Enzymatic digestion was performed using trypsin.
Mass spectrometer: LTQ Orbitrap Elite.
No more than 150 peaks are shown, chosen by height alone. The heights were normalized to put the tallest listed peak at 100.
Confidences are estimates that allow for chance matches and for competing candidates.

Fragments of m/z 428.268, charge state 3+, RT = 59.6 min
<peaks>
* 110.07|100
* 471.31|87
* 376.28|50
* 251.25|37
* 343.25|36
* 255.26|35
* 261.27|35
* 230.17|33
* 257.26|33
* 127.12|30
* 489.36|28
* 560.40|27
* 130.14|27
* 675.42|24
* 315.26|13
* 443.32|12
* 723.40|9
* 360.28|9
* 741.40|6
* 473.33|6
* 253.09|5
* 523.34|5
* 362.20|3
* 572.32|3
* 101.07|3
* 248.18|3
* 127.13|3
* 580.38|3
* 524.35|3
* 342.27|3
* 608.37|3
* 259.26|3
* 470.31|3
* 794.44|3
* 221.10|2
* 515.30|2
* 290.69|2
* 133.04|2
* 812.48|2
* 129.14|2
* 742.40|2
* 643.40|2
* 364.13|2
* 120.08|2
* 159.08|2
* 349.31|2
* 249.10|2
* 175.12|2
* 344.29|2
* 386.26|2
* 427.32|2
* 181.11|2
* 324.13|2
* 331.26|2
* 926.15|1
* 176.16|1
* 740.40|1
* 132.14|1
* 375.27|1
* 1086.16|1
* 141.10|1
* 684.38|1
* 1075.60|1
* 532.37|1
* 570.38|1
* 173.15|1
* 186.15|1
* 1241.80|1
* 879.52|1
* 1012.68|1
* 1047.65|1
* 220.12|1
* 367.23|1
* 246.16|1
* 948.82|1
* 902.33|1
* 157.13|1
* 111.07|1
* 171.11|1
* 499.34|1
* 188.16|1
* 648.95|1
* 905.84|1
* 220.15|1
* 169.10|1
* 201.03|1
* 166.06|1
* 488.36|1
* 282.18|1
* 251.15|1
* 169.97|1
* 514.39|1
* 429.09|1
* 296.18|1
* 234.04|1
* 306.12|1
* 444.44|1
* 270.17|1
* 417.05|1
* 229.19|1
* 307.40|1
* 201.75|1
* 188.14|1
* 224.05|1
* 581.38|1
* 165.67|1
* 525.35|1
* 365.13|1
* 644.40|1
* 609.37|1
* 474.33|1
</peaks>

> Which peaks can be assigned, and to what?
y1 +K[+229.1629] at 376.28; y2 +L at 489.36; y3 +A at 560.40; y4 +D at 675.42; y5 +H at 812.48; b1 +[+229.1629]-I at 343.25; b2 +Q at 471.31; b3 +H at 608.37; b4 +D at 723.40; b4 2+ at 362.20; b5 +A at 794.44; b3-NH3 2+ at 296.18; a1 at 315.26; a2 at 443.32; a3 at 580.38; int. HD at 253.09; int. HDA at 324.13; Imm-Q at 101.07; Imm-H at 110.07; whole tag at 230.17; reporter at 127.12; reporter at 127.13; reporter at 129.14; reporter at 130.14; a3 isotope at 581.38; b3 isotope at 609.37

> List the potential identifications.
1. [+229.1629]-IQHDALK[+229.1629] (99%)

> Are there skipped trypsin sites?
Zero.